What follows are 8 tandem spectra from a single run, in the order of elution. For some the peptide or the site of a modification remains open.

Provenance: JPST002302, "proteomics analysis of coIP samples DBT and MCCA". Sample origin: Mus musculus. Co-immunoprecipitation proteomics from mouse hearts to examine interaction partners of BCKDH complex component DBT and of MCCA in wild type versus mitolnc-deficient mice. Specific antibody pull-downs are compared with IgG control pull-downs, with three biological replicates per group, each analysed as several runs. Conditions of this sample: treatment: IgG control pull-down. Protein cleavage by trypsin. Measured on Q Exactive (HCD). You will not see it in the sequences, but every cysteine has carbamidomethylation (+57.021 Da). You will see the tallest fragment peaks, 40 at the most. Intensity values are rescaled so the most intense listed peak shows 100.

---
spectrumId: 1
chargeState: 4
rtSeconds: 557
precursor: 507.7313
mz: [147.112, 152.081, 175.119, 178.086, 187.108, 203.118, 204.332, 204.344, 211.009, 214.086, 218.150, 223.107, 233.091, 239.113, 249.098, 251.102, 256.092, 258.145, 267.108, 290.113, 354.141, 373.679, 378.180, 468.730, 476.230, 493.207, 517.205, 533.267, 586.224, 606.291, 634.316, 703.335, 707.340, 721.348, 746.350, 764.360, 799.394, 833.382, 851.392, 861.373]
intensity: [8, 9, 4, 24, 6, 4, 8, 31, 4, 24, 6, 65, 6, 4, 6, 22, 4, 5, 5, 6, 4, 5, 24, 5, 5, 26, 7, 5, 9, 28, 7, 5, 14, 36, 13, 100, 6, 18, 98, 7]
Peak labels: 147.112: y1 +K, 799.394: y7, 468.730: y8²⁺ +H, 267.108: b2 +[Acetyl]-HS, 354.141: b3 +S, 517.205: b4 +Y, 258.145: y2-H2O, 249.098: b2-H2O, 586.224: b5-H2O, 152.081: a1, 239.113: a2
Potential peptides: {"[Acetyl]-HSSYSCQVTHEGHTVEK": 0.35}

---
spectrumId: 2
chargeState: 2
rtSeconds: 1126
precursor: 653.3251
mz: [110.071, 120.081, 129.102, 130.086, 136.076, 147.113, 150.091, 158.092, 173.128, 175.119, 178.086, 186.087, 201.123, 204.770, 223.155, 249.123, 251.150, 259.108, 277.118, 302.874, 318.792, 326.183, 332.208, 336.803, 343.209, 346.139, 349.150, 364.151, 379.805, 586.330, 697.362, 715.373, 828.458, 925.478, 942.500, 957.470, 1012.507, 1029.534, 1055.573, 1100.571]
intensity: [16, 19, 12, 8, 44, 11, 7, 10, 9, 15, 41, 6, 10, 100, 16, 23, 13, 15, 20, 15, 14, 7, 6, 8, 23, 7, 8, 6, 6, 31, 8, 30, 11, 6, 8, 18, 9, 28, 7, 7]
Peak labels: 175.119: y1 +R, 343.209: y3 +PA, 586.330: y6 +SGV, 715.373: y7 +E, 828.458: y8 +L, 942.500: y9 +N, 1029.534: y10 +S, 1100.571: y11 +A, 277.118: b2 +[Acetyl]-YA, 364.151: b3 +S, 158.092: y1-NH3, 326.183: y3-NH3, 697.362: y7-H2O, 925.478: y9-NH3, 1012.507: y10-NH3, 259.108: b2-H2O, 346.139: b3-H2O, 178.086: a1, 249.123: a2, 136.076: imm(Y)
Potential peptides: {"[Acetyl]-YASNLESGVPAR": 0.85}
Theoretical neutral mass: 1304.6361 Da
Share of listed intensity explained: 53%

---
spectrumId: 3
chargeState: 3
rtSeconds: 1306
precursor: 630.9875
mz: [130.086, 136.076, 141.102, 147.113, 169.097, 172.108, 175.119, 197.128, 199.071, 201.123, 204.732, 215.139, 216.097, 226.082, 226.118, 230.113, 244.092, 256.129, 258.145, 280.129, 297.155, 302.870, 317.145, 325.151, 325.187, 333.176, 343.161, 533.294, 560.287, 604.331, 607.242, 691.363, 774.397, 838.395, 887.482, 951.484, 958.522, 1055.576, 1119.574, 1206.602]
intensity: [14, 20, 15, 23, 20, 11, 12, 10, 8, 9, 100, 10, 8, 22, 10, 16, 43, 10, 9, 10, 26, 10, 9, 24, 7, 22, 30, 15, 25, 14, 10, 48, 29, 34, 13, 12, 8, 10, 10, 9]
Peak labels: 147.113: y1 +K, 333.176: y3 +GE, 533.294: y5 +SL, 604.331: y6 +A, 691.363: y7 +S, 838.395: y8 +M[Oxidation], 951.484: y9 +I, 1119.574: y11 +PA, 560.287: y11²⁺, 1206.602: y12 +S, 244.092: b2 +EN, 343.161: b3 +V, 130.086: y1-NH3, 258.145: y2-H2O, 774.397: y8-CH4SO, 887.482: y9-CH4SO, 958.522: y10-CH4SO, 1055.576: y11-CH4SO, 226.082: b2-H2O, 325.151: b3-H2O, 216.097: a2, 141.102: PA-CO internal, 169.097: PA internal, 197.128: LT-H2O internal, 201.123: SL internal, 215.139: LT internal, 230.113: TQ internal, 256.129: SPA internal, 317.145: TQS internal
Potential peptides: {"ENVLTQSPAIM[Oxidation]SASLGEK": 0.75}

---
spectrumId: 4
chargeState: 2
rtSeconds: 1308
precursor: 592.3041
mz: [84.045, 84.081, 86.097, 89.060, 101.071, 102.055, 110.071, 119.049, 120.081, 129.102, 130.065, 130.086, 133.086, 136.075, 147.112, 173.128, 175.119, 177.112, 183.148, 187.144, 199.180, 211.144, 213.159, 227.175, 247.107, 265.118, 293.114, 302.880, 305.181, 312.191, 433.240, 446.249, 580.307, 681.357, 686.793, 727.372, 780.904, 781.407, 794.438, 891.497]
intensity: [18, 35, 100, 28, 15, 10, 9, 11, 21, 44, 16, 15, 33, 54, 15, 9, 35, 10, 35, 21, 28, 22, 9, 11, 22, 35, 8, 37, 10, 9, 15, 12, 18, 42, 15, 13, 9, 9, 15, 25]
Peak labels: 147.112: y1 +K, 305.181: y3 +GT, 433.240: y5 +GA, 580.307: y6 +F, 681.357: y7 +T, 794.438: y8 +L, 891.497: y9 +P, 446.249: y9²⁺, 293.114: b2 +EY, 129.102: y1-H2O, 130.086: y1-NH3, 102.055: a1, 265.118: a2, 183.148: PL-CO internal, 211.144: PL internal, 312.191: PLT internal, 84.045: imm(E-H2O), 84.081: imm(K-NH3), 86.097: imm(L/I), 120.081: imm(F), 136.075: imm(Y)
Potential peptides: {"EYPLTFGAGTK": 0.99}
Theoretical neutral mass: 1182.5921 Da
Share of listed intensity explained: 62%

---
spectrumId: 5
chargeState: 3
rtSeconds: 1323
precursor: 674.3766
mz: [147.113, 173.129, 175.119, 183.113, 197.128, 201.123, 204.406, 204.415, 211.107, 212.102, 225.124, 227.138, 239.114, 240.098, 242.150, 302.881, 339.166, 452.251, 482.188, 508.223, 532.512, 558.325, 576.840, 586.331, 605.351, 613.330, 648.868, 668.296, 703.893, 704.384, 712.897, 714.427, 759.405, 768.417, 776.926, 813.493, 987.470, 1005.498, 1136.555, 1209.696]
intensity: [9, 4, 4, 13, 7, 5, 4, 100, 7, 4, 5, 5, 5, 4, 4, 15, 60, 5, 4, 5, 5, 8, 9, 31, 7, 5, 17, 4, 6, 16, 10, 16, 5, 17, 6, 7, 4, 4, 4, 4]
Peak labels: 147.113: y1 +K, 586.331: y6, 714.427: y7 +K, 813.493: y8 +V, 576.840: y11²⁺ +PEL, 1209.696: y12 +G, 605.351: y12²⁺, 648.868: y13²⁺ +S, 712.897: y14²⁺ +Q, 776.926: y15²⁺ +Q, 703.893: y14-H2O²⁺, 704.384: y14-NH3²⁺, 768.417: y15-NH3²⁺, 211.107: b2-NH3, 339.166: b3-NH3, 452.251: b4-NH3, 242.150: QL internal
Potential peptides: {"QVQLQQSGPELVKPGAS[Formyl]VK": 0.80}

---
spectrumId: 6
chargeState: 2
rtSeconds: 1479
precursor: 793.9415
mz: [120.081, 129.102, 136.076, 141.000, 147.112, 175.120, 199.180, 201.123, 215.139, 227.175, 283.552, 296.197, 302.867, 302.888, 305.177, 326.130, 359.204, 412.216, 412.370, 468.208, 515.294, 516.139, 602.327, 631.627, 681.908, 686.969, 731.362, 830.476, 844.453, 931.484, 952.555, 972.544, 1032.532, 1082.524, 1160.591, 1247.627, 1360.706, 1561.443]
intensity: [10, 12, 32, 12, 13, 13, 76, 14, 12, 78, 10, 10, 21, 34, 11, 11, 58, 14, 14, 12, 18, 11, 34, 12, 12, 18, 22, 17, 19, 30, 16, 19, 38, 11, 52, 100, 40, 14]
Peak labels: 175.120: y1 +R, 359.204: y3 +PS, 515.294: y5 +GV, 602.327: y6 +S, 731.362: y7 +E, 844.453: y8 +L, 931.484: y9 +S, 1032.532: y10 +T, 1160.591: y12 +GA, 1247.627: y13 +S, 1360.706: y14 +I, 227.175: b2 +LL, 199.180: a2, 201.123: IS internal
Potential peptides: {"LLISGATSLESGVPSR": 0.75}

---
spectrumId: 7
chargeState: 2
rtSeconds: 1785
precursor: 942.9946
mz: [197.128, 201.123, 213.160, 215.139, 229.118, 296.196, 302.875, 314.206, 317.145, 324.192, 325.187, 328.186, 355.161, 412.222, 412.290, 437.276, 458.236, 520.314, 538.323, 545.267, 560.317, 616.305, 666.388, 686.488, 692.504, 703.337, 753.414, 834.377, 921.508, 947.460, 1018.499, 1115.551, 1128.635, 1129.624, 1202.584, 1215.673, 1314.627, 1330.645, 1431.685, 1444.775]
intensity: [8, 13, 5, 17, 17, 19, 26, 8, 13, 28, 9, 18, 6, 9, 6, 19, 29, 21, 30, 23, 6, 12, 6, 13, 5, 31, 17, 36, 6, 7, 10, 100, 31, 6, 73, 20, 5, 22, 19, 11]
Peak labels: 545.267: y5, 616.305: y6 +A, 703.337: y7 +S, 834.377: y8 +M, 947.460: y9 +I, 1018.499: y10 +A, 1115.551: y11 +P, 1202.584: y12 +S, 1330.645: y13 +Q, 1431.685: y14 +T, 412.222: y4-H2O, 324.192: b3-NH3, 437.276: b4-NH3, 538.323: b5-NH3, 666.388: b6-NH3, 753.414: b7-NH3, 921.508: b9-NH3
Potential peptides: {"QIVLTQSPAIMSAS[Formyl]PGEK": 0.40, "QIVLTQSPALMSAS[Formyl]PGEK": 0.40}
The I/L forms fit the peaks equally well.

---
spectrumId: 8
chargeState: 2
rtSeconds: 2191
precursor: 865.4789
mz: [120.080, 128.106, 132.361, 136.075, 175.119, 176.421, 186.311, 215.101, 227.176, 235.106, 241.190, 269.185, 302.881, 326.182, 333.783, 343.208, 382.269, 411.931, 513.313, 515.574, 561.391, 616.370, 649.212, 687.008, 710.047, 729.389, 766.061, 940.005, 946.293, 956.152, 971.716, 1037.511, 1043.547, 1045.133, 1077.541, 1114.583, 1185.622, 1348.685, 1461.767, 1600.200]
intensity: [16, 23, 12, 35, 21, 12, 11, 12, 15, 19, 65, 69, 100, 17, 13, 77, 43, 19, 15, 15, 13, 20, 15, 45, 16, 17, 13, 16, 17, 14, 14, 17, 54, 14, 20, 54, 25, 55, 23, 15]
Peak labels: 175.119: y1 +R, 343.208: y3 +PA, 513.313: y5 +GI, 729.389: y7 +ES, 1043.547: y10 +SNL, 1114.583: y11 +A, 1185.622: y12 +A, 1348.685: y13 +Y, 1461.767: y14 +I, 269.185: b2 +[Acetyl]-LL, 382.269: b3 +I, 616.370: b5 +YA, 326.182: y3-NH3, 128.106: a1, 241.190: a2, 227.176: LI internal, 235.106: YA internal, 136.075: imm(Y)
Potential peptides: {"[Acetyl]-LLIYAASNLESGIPAR": 0.80}